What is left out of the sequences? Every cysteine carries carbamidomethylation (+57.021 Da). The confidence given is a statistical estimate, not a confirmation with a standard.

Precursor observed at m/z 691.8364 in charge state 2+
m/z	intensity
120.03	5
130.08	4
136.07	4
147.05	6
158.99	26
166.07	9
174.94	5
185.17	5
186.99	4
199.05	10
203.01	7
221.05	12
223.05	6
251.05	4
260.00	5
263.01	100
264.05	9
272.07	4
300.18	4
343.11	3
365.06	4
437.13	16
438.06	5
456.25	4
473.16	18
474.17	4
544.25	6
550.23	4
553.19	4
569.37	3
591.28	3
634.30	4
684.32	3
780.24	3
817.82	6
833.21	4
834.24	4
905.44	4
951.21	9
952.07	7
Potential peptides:
1) SYWLSTTAPLPM[+15.9949] (prob. 45%)
2) SYWLSTTAPIPM[+15.9949] (prob. 45%)
3) SYWLSTTAPLP[+15.9949]M (prob. 10%)
Peak identities for the first candidate: 263.01 [y2] | 158.99 [imm W] | 473.16 [y4] | 437.13 [b3] | 166.07 [y1] | 223.05 [a2] | 544.25 [y5] | 438.06 [b3 isotope] | 474.17 [y4 isotope] | 550.23 [b4] | 136.07 [imm Y] | 251.05 [b2]

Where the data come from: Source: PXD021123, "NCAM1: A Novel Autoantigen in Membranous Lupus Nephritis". The sample was sourced from Homo sapiens. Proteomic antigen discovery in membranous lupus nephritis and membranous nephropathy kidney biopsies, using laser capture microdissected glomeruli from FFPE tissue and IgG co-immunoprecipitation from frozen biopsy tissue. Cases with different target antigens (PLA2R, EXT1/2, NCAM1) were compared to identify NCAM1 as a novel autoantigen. The sample: material: frozen kidney biopsy tissue; extract: IgG co-immunoprecipitation (protein G beads). The digest was prepared with trypsin. Note that the data were acquired on Orbitrap Fusion Lumos with HCD fragmentation. Fragments were measured at unit resolution, so match them within 0.5 m/z.